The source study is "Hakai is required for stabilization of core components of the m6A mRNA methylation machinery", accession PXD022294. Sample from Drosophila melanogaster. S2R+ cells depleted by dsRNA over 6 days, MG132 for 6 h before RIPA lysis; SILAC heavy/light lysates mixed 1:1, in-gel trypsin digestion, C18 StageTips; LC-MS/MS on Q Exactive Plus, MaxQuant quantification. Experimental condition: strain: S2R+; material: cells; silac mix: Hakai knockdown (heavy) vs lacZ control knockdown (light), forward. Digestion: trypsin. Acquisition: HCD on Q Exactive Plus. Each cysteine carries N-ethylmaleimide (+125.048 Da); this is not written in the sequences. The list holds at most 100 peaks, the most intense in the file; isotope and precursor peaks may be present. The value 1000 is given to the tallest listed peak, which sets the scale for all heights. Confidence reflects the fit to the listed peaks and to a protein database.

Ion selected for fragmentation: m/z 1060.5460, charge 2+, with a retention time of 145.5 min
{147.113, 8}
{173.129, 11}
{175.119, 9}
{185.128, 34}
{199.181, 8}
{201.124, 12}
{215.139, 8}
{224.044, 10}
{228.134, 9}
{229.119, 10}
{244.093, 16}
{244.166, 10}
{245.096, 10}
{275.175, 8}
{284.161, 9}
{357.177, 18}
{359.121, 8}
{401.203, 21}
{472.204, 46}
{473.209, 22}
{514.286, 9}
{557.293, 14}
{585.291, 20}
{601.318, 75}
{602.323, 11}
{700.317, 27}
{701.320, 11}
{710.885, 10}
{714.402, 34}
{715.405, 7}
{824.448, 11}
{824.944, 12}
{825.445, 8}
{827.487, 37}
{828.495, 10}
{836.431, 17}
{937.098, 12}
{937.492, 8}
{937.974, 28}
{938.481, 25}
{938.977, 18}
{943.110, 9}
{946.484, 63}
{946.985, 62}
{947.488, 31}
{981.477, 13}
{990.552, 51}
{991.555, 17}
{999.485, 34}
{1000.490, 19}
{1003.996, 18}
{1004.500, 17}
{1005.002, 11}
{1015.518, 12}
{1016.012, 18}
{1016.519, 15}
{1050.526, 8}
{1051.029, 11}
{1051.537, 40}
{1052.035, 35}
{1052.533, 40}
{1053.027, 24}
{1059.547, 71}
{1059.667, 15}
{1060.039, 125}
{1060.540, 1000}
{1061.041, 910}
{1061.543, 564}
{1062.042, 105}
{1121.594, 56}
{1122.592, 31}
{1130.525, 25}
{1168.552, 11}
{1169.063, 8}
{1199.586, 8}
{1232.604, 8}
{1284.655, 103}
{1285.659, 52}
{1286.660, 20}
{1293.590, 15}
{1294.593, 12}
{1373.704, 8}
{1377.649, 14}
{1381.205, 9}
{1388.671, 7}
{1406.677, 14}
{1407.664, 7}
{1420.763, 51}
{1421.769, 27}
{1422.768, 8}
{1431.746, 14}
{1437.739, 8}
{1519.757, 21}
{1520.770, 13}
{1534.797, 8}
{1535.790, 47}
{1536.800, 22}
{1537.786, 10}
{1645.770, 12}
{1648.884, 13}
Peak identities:
* 185.128 = y1
* 401.203 = y3
* 514.286 = y4
* 601.318 = y5
* 714.402 = y6
* 827.487 = y7
* 990.552 = y8
* 1121.594 = y9
* 1284.655 = y10
* 1420.763 = y11
* 710.885 = y11++
* 1535.790 = y12
* 1648.884 = y13
* 946.484 = y15++
* 1003.996 = y16++
* 229.119 = b2
* 357.177 = b3
* 472.204 = b4
* 585.291 = b5
* 700.317 = b6
* 836.431 = b7
* 999.485 = b8
* 1130.525 = b9
* 1293.590 = b10
* 1406.677 = b11
* 1519.757 = b12
* 937.974 = y15-NH3++
* 981.477 = b8-H2O
* 1388.671 = b11-H2O
* 201.124 = a2
* 557.293 = a5
* 1051.537 = precursor-H2O++
* 1060.540 = precursor++
* 244.093 = internal DQ
* 359.121 = internal DQD
* 473.209 = b4 13C
* 602.323 = y5 13C
* 701.320 = b6 13C
* 715.405 = y6 13C
* 828.495 = y7 13C
* 938.481 = y15-NH3++ 13C
* 938.977 = y15-NH3++ 13C2
* 946.985 = y15++ 13C
* 947.488 = y15++ 13C2
* 991.555 = y8 13C
* 1000.490 = b8 13C
* 1004.500 = y16++ 13C
* 1005.002 = y16++ 13C2
* 1052.035 = precursor-H2O++ 13C
* 1052.533 = precursor-H2O++ 13C2
* 1053.027 = precursor-H2O++ 13C3
* 1061.041 = precursor++ 13C
* 1061.543 = precursor++ 13C2
* 1062.042 = precursor++ 13C3
* 1122.592 = y9 13C
* 1285.659 = y10 13C
* 1286.660 = y10 13C2
* 1294.593 = b10 13C
* 1421.769 = y11 13C
* 1422.768 = y11 13C2
* 1520.770 = b12 13C
* 1536.800 = y12 13C
First choice: LDQDLDK(+8)YMYLISLSER(+10) [0.99]
Modified residues: a heavy SILAC label on K7 and a heavy SILAC label on R17
Molecular formula: C81[13C]12H148N16[15N]6O31S
Mass error: +7.0 ppm
Share of listed intensity explained: 88%
Precursor neutral mass: 2119.077 Da